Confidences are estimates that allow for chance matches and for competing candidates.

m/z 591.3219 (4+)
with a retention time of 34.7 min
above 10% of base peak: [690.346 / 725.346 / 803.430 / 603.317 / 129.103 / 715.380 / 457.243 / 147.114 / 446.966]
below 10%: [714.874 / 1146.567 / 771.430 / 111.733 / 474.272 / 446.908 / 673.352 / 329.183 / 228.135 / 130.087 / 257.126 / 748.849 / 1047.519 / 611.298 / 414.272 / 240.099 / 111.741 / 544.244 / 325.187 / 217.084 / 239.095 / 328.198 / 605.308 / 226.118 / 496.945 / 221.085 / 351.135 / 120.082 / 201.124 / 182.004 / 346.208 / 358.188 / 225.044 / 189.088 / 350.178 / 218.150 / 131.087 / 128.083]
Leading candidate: LNVHM[Oxidation]NPPQVKATIISEQQAK (prob. 0.99)
Calculated mass: 2361.2475 Da | Precursor mass error: +4.7 ppm | Bond coverage: 13 of 20 | Neutral mass: 2361.258 Da
Peak assignments: 129.10: y1-H2O+ | 130.09: y1-NH3+ | 147.11: y1+ | 189.09: internal SE-CO | 201.12: y2-NH3+ | 217.08: internal SE | 218.15: y2+ | 226.12: internal PQ | 228.14: b2+ | 257.13: internal QQ | 325.19: internal PQV | 328.20: y3-H2O+ | 329.18: y3-NH3+ | 346.21: y3+ | 414.27: internal KATI | 457.24: y4-NH3+ | 474.27: y4+ | 603.32: y5+ | 611.30: b5+ | 673.35: b12++ | 690.35: y6+ | 714.87: b13-H2O++ | 715.38: b13-NH3++ | 725.35: b6+ | 771.43: b14-H2O++ | 803.43: y7+ | 1047.52: b9+ | 1146.57: b10+

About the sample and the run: The sample was sourced from Homo sapiens. Digestion protease: trypsin. The peptide ions were fragmented by HCD.